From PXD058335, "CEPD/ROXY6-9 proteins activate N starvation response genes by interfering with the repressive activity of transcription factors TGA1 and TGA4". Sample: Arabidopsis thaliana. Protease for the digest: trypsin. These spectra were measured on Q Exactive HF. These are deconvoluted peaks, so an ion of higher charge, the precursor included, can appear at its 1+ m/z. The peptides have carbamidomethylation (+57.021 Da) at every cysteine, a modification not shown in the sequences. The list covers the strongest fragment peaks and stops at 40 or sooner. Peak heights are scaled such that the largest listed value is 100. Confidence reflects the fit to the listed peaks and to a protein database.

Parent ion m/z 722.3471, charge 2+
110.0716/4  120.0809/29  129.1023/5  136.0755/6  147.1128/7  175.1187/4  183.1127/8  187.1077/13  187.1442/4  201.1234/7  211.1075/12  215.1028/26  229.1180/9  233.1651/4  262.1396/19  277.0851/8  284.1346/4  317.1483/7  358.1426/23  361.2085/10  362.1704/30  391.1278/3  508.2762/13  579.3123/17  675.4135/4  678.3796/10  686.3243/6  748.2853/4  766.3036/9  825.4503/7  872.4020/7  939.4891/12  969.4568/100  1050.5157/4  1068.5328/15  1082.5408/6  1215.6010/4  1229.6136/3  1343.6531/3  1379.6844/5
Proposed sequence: (+27.99)-TVM(+15.99)ENFVAFVDK (confidence 0.70); else T(+27.99)VM(+15.99)ENFVAFVDK (confidence 0.15); else something else (confidence 0.15)
From protein: Albumin (ALB, P02769); Residues: 569-580; Species: Bos taurus; Observed mass: 1442.680 Da
Matched peaks, taking the likeliest candidate: 147.1128 is y_1 +K; 262.1396 is y_2 +D; 361.2085 is y_3 +V; 508.2762 is y_4 +F; 579.3123 is y_5 +A; 678.3796 is y_6 +V; 825.4503 is y_7 +F; 939.4891 is y_8 +N; 1068.5328 is y_9 +E; 229.1180 is b_2 +(+27.99)-TV; 766.3036 is b_6; 129.1023 is y_1-H2O; 1050.5157 is y_9-H2O; 211.1075 is b_2-H2O; 358.1426 is b_3-H2O; 201.1234 is a_2; 187.1077 is internal-VD-CO; 215.1028 is internal-VD; 277.0851 is internal-M(+15.99)E; 362.1704 is internal-FVD; 391.1278 is internal-M(+15.99)EN; 120.0809 is imm(F)